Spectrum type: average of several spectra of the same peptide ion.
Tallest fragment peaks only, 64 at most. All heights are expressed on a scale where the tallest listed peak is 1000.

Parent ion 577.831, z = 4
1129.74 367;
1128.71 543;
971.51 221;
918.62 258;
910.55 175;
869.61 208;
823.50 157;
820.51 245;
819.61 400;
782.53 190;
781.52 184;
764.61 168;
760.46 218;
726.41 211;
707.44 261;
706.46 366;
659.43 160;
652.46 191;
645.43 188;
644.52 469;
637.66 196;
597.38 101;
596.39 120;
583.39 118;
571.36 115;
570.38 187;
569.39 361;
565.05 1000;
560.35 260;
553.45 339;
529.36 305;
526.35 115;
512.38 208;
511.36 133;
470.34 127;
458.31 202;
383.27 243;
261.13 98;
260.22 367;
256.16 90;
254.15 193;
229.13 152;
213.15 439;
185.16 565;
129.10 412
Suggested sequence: IVVSPGVEAGISAPLVLHGHDLK
Estimated probability: 99%
PTMs: none; Explained intensity: 59%; Bonds covered: 12 of 22; Residues the ladder does not order: I1-V2, V3-S4, P5-G6, A9-A13, P14-L15, H20-D21, L22-K23
Fragment matches: 260.22 -> y(2); 512.38 -> y(4); 569.39 -> y(5); 706.46 -> y(6); 819.61 -> y(7); 918.62 -> y(8); 1128.71 -> y(10); 565.05 -> y(10)^2; 764.61 -> y(15)^2; 637.66 -> y(19)^3; 213.15 -> b(2); 553.45 -> b(6); 652.46 -> b(7); 781.52 -> b(8); 129.10 -> y(1)-H2O; 869.61 -> y(17)-H2O^2; 185.16 -> a(2); 820.51 -> y(7) M+1; 1129.74 -> y(10) M+1

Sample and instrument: Sample origin: Zea mays. Tandem mass spectra were obtained by HCD. Fragment m/z values are accurate only to about 0.5.